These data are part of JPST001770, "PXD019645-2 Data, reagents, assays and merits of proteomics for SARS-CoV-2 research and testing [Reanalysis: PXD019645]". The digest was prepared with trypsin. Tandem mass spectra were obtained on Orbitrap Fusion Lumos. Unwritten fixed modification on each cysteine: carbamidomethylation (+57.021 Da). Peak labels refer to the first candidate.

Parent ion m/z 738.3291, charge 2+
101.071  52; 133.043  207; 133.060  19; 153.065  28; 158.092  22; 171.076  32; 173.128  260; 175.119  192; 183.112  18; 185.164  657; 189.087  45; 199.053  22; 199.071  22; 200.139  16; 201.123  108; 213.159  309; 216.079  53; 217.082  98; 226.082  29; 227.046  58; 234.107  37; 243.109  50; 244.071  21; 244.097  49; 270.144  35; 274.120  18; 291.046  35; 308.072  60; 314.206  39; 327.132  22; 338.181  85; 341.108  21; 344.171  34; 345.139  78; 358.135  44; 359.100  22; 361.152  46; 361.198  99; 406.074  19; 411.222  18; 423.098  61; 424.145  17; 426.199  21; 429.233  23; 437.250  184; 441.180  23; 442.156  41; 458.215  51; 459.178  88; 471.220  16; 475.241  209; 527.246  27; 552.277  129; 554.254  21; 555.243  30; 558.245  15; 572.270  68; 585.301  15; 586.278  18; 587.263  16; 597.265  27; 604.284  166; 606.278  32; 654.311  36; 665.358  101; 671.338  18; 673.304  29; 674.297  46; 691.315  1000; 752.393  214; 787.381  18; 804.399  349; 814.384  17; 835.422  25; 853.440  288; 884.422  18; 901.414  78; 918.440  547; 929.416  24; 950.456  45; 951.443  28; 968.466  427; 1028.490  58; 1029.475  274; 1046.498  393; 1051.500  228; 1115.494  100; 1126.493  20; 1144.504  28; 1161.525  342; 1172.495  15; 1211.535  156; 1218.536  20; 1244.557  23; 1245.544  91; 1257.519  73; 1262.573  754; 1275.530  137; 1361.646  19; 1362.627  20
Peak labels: 968.47 is y8 | 853.44 is y7 | 173.13 is a2 | 1051.50 is y9-64 | 752.39 is y6 | 133.04 is imm C(cam) | 175.12 is y1 | 437.25 is y3 | 1211.54 is y10-64 | 1275.53 is y10 | 552.28 is y4 | 201.12 is b2 | 665.36 is y5 | 1115.49 is y9 | 338.18 is y2 | 1257.52 is y10-18 | 423.10 is internal CM(+15.99)D | 361.15 is b3 | 950.46 is y8-18 | 951.44 is y8-17 | 835.42 is y7-18 | 158.09 is y1-17 | 183.11 is b2-18
First choice: SLCM(+15.99)DTSLDVYR
Estimated probability: 99%
Other candidates: none in contention
Calculated monoisotopic mass: 1474.6432 Da
Share of listed intensity explained: 30%
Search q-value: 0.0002
Precursor neutral mass: 1474.644 Da